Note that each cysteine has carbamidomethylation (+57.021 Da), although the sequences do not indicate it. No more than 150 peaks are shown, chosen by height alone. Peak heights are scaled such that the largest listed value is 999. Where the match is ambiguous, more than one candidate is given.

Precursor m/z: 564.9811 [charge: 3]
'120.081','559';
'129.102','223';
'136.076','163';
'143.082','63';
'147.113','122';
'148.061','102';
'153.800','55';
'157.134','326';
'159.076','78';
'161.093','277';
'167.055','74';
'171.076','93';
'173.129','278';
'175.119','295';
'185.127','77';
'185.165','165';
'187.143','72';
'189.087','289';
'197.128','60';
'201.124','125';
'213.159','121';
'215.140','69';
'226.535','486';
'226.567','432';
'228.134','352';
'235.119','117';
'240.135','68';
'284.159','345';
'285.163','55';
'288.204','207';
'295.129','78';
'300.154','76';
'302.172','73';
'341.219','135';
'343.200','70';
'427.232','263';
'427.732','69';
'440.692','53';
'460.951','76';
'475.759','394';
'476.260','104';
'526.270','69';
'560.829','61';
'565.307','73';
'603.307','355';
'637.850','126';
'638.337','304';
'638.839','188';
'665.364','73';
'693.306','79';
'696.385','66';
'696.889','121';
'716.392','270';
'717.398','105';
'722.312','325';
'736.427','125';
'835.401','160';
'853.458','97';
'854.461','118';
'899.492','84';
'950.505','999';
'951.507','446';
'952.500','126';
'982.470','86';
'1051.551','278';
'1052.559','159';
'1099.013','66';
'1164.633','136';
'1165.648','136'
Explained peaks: 950.505 = y(8) | 951.507 = y(8) M+1 | 475.759 = y(8)^2 | 603.307 = y(5) | 228.134 = int(VQ) | 284.159 = b(3)-18 | 638.337 = y(11)-17^2 | 175.119 = y(1) | 189.087 = b(2) | 1051.551 = y(9) | 173.129 = int(SI-28) | 161.093 = a(2) | 716.392 = y(6) | 427.232 = y(7)^2 | 288.204 = y(2) | 638.839 = y(11)-17^2 M+1 | 185.165 = int(IV-28) | 1052.559 = y(9) M+1 | 1164.633 = y(10) | 341.219 = int(IVQ) | 637.850 = y(11)-18^2 | 201.124 = int(SI) | 213.159 = int(IV) | 235.119 = int(PH) | 717.398 = y(6) M+1 | 476.260 = y(8)^2 M+1 | 853.458 = y(7) | 171.076 = b(2)-18 | 300.154 = int(LGE) | 302.172 = b(3) | 187.143 = int(LT-28) | 343.200 = int(QLT) | 526.270 = y(9)^2 | 215.140 = int(LT) | 427.732 = y(7)^2 M+1 | 696.385 = y(12)^2 | 197.128 = int(LT-18) | 285.163 = b(3)-18 M+1
Match: TSIVQLTPHLGEEIR, near certain
PTMs: none
Calculated mass: 1691.9206 Da
Mass error: +0.5 ppm
Matched intensity: 62%
From protein: TauD/TfdA-like domain-containing protein (FOMPIDRAFT_1046262, S8FT35)
Residues: 81-95
Precursor neutral mass: 1691.921 Da

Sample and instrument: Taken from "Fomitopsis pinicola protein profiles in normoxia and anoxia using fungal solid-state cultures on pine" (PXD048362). The sample comes from Fomitopsis pinicola. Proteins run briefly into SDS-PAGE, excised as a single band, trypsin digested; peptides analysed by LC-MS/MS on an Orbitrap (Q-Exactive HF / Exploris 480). enzyme=trypsin. Acquisition was done on Orbitrap Exploris 480.